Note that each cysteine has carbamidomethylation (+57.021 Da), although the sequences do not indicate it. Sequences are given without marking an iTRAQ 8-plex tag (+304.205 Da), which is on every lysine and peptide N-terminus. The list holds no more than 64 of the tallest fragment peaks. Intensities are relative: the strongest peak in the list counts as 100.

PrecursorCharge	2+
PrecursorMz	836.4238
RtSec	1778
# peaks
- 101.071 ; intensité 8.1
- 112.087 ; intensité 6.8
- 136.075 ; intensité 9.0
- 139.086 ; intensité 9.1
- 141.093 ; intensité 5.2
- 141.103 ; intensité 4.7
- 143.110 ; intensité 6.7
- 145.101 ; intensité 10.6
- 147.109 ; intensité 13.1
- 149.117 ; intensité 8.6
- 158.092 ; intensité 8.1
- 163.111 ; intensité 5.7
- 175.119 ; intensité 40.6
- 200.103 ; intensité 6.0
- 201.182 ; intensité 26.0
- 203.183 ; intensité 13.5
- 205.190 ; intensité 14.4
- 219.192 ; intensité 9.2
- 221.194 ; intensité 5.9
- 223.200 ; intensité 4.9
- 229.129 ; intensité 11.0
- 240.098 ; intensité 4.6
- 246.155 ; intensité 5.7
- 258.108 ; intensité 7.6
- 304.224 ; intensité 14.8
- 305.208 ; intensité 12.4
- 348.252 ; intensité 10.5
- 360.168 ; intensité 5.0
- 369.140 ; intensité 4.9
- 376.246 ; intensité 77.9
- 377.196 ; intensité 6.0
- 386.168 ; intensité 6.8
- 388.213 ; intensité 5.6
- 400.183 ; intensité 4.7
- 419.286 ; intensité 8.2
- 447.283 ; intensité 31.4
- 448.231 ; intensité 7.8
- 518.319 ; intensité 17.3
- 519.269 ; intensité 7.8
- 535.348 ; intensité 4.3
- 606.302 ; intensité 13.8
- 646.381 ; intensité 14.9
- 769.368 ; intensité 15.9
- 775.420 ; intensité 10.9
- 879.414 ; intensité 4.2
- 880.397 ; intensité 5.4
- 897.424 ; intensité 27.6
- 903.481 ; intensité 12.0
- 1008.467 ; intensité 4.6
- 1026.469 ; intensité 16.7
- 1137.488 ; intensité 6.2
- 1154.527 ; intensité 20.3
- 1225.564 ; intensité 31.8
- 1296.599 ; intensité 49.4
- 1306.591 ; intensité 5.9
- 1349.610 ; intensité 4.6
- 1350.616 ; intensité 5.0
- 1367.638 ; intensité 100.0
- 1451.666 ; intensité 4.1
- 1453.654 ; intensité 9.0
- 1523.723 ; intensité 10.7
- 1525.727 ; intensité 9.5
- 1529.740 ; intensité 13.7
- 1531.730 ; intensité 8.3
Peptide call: AAAQEQYSAAMAR (confidence 0.99)
PTMs: only the fixed ones | Precursor error: -1.4 ppm | Matched intensity: 60% | Backbone bonds with an ion: 12 of 12 | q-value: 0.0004 | Order not fixed by the main ion series: none
Ion assignments: y1 175.119, y2 246.155, y3 377.196, y4 448.231, y5 519.269, y6 606.302, y7 769.368, y8 897.424, y9 1026.469, y10 1154.527, y11 1225.564, y12 1296.599, b1 376.246, b2 447.283, b3 518.319, b4 646.381, b5 775.420, b6 903.481, y1-NH3 158.092, y2-NH3 229.129, y3-NH3 360.168, y8-H2O 879.414, y8-NH3 880.397, y9-H2O 1008.467, y10-NH3 1137.488, a1 348.252, a2 419.286, int(AQ) 200.103, int(QE-H2O) 240.098, int(QE) 258.108, int(QEQ) 386.168, int(AAQE) 400.183, Q immonium 101.071, R-NH3 immonium 112.087, Y immonium 136.075

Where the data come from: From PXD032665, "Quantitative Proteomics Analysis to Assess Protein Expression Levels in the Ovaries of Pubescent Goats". The sample was obtained from Capra hircus. Recorded for this sample: strain: Anhui white goat; material: ovary; itraq mix: prepubertal and pubertal ovaries. Peptides were generated by digestion with trypsin. What were the spectra measured on? Q Exactive HF.